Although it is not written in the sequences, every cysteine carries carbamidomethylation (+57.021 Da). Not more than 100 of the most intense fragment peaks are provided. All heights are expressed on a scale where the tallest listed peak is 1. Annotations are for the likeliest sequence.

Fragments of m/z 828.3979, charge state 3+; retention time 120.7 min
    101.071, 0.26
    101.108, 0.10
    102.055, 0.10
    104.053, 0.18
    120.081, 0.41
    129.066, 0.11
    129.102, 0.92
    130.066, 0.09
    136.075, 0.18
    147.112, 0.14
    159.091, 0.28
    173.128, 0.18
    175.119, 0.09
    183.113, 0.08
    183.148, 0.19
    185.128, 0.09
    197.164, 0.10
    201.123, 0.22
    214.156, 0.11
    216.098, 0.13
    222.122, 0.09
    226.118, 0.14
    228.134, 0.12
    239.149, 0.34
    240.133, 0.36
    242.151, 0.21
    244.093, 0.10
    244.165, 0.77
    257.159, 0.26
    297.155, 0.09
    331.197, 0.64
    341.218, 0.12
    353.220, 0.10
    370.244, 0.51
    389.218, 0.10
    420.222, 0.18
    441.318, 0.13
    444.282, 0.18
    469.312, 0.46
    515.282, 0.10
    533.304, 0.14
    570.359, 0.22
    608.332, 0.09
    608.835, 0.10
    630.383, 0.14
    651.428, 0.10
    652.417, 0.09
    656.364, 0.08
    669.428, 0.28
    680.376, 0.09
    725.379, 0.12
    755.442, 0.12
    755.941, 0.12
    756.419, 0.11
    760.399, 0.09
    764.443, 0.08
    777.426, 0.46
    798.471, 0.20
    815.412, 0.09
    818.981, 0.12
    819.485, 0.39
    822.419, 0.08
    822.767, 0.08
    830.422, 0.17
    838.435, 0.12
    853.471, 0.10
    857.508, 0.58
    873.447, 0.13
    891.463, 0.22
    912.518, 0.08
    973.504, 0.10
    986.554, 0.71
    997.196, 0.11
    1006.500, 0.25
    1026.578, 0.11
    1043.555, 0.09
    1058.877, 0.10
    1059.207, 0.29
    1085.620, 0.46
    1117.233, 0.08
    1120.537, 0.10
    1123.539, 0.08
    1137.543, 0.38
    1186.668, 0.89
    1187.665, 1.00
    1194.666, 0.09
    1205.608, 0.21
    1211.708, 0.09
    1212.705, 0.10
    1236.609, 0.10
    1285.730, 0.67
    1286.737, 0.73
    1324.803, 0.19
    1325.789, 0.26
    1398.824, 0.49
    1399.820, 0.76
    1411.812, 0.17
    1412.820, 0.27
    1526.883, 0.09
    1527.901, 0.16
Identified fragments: 175.12 [y1]; 420.22 [y4]; 533.30 [y5]; 680.38 [y6]; 777.43 [y7]; 389.22 [y7²⁺]; 891.46 [y8]; 1006.50 [y9]; 1137.54 [y10]; 1236.61 [y11]; 201.12 [b2]; 515.28 [b5]; 873.45 [b8]; 760.40 [y7-NH3]; 183.11 [b2-H2O]; 725.38 [b7-NH3]; 173.13 [a2]; 101.07 [immonium Q]; 104.05 [immonium M]; 120.08 [immonium F]
Peptide call: SLSQVLNMMDQVMDNPFLSASR (confidence 0.99)
Modified residues: none | Chemical formula: C104H171N29O35S3 | Theoretical neutral mass: 2482.1655 Da | Matched intensity: 17% | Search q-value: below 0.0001
Probably mixed in: KQIVTVEGGLSVISPK (2+, m/z 827.99): 147.11 [y1]; 244.17 [y2]; 257.16 [b2]; 331.20 [y3]; 370.24 [b3]; 444.28 [y4]; 469.31 [b4]; 570.36 [b5]; 630.38 [y6]; 669.43 [b6]; 798.47 [b7]; 857.51 [y9]; 912.52 [b9]; 986.55 [y10]; 1085.62 [y11]; 1186.67 [y12]; 1211.71 [b12]; 1285.73 [y13]; 1398.82 [y14]; 1411.81 [b14]; 1526.88 [y15]

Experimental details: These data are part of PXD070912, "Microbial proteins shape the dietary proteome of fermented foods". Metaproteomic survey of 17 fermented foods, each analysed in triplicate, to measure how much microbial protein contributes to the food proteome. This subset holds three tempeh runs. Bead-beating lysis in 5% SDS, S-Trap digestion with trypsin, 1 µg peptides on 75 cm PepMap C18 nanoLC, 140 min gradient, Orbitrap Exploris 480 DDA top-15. The enzyme used for digestion was trypsin. Instrument and fragmentation method: Orbitrap Exploris 480, HCD.